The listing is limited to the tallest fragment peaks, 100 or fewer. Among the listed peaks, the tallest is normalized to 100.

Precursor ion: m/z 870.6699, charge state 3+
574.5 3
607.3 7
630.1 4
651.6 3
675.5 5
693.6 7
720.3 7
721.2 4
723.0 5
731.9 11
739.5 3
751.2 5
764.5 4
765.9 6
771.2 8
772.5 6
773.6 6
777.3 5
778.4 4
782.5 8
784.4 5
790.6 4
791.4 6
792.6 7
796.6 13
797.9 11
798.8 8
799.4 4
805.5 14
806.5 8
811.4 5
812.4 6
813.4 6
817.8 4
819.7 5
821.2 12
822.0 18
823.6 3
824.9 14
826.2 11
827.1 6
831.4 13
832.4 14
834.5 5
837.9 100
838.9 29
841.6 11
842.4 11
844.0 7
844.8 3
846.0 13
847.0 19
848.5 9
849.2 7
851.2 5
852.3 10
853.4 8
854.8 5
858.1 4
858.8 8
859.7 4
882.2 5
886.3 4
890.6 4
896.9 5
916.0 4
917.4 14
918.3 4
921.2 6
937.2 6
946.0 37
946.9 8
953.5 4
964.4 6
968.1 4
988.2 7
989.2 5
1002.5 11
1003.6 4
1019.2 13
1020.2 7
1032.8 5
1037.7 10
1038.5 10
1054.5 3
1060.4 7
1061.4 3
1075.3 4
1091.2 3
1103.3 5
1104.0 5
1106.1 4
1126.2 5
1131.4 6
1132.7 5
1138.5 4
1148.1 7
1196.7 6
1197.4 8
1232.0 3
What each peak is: 1019.2 y8; 831.4 y13^2+; 917.4 y15^2+; 946.0 y16^2+; 1002.5 y17^2+; 607.3 b5; 720.3 b6; 777.3 b7; 731.9 b13^2+; 796.6 b14^2+; 824.9 b15^2+; 751.2 y6-H3PO4; 782.5 y13-H3PO4^2+; 916.0 b17-H3PO4^2+; 837.9 parent-H3PO4^3+; 721.2 b6 isotope; 1020.2 y8 isotope
What it could be:
1. AFWMAIGGDRDEIEGLS[Phospho]S[Phospho]DDEH	firm, 99%
Modifications: phosphorylation on S17 and phosphorylation on S18; Elemental formula: C104H154N28O45P2S; Precursor error: +2.3 ppm; Intensity explained: 33%; Bond coverage: 7 of 21; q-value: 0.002; Protein's organism: Mus musculus; Order not fixed by the main ion series: A1-A5, G8-D9, R10-I13, L16-H22

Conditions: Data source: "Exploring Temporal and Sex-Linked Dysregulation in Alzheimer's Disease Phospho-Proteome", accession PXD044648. Sample origin: Mus musculus. The sample: material: hippocampus; time: 9 months of age; extract: TiO2-enriched phosphopeptides. The digesting enzyme was trypsin. Measured on LTQ Orbitrap Elite (CID). The fragment scans are low resolution (about ±0.5 m/z).